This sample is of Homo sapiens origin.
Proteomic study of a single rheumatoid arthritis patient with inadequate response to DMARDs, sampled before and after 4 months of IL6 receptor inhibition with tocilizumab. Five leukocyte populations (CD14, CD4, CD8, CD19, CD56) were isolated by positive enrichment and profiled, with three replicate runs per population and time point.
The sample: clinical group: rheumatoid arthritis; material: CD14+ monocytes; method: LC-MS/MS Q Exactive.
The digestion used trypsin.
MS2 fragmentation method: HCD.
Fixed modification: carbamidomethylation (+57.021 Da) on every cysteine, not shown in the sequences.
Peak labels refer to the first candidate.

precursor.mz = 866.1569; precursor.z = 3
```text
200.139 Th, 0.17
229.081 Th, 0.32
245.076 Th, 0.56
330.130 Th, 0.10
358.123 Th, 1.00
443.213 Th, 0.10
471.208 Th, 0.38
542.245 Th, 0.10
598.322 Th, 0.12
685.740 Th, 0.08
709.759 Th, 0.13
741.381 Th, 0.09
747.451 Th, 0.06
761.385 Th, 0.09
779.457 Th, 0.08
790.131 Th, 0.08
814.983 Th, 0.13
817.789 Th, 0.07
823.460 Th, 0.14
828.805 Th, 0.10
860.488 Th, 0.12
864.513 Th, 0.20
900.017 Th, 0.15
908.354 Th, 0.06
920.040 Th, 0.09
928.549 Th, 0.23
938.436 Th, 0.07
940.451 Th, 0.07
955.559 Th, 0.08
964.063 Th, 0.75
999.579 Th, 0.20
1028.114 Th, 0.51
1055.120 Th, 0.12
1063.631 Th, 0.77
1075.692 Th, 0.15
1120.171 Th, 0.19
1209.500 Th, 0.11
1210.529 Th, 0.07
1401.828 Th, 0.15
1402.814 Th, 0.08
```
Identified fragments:
1075.692 y9
1401.828 y13
779.457 y14++ +R
814.983 y15++ +A
864.513 y16++ +V
928.549 y17++ +Q
964.063 y18++ +A
1028.114 y19++ +K
1063.631 y20++ +A
1120.171 y21++ +I
790.131 y22+++ +E
229.081 b2 +(+42.01)-AD
358.123 b3 +E
471.208 b4 +I
542.245 b5 +A
741.381 b7 +KA
598.322 b11++
761.385 b15++
200.139 y3-NH3++
920.040 y17-NH3++
955.559 y18-NH3++
1055.120 y20-NH3++
330.130 a3
443.213 a4
860.488 p-NH3+++
245.076 internal DE
Sequence: (+42.01)-ADEIAKAQVARPGGDTIFGKIIRK, 90%
Modified residues: acetylation on the N-terminus; Cleavages seen: 11 of 23; From protein: Adenosine 5'-monophosphoramidase HINT1 (HINT1, P49773); Position in protein: 2-25; Neutral mass: 2595.449 Da